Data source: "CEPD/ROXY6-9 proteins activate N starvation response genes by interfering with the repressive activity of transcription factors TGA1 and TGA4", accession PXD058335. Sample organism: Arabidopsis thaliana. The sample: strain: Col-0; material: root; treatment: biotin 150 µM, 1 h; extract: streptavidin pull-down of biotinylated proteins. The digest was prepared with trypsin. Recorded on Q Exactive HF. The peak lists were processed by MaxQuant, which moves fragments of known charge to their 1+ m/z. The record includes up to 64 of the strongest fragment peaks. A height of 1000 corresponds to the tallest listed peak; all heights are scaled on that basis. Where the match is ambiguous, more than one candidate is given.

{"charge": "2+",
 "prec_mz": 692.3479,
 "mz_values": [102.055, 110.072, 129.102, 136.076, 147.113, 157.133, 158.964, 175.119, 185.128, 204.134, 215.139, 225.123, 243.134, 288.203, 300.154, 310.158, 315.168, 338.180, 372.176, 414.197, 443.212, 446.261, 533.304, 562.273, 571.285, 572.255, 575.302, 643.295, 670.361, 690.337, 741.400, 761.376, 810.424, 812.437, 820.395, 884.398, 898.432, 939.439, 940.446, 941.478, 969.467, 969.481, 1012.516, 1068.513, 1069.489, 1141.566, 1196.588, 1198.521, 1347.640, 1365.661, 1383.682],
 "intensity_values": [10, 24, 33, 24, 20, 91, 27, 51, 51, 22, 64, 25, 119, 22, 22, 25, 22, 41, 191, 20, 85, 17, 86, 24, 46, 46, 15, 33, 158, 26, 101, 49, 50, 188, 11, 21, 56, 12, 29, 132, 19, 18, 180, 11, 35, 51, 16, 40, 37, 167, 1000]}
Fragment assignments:
  102.055 a1
  110.072 immonium H
  175.119 y1
  215.139 a2
  225.123 b2-H2O
  243.134 b2
  372.176 b3
  443.212 b4
  533.304 y5
  562.273 y11-H2O^2
  571.285 y11^2
  572.255 b5
  643.295 b6
  670.361 y6
  741.400 y7
  812.437 y8
  941.478 y9
  1012.516 y10
  1141.566 y11
  1383.682 parent
Top hit: [Formyl]-TIEAEAAHGTVTR
Chance of being right: 0.75
Competing matches: T[Formyl]IEAEAAHGTVTR, probability 0.10
Neutral mass: 1382.681 Da